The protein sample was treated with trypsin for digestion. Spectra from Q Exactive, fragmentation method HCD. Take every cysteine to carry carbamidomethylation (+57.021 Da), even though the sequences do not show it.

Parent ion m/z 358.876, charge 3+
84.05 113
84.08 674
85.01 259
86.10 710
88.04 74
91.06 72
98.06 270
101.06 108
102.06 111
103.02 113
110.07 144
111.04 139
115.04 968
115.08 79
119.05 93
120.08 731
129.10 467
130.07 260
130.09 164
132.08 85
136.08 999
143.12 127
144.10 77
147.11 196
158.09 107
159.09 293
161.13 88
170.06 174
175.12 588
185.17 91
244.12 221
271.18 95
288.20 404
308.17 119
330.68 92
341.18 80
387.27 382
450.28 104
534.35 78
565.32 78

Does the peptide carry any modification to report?
No reportable modification.

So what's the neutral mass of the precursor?
1073.606 Da, where the mass equals 3 times (m/z − 1.00728).

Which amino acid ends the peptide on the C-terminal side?
R = arginine.

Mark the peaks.
175.12 is y1 | 288.20 is y2 | 387.27 is y3 | 534.35 is y4 | 158.09 is y1-17 | 271.18 is y2-17 | 84.05 is imm(E-18) | 84.08 is imm(K-17) | 86.10 is imm(L/I) | 102.06 is imm(E) | 120.08 is imm(F) | 159.09 is imm(W)

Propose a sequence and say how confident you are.
PKEWFVLR
Chance of being right: 95%

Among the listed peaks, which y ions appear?
y1, y2, y3 and y4.

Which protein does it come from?
Transcription termination/antitermination protein NusG (nusG, Q1Q133, Kuenenia stuttgartiensis), residues 2 to 9.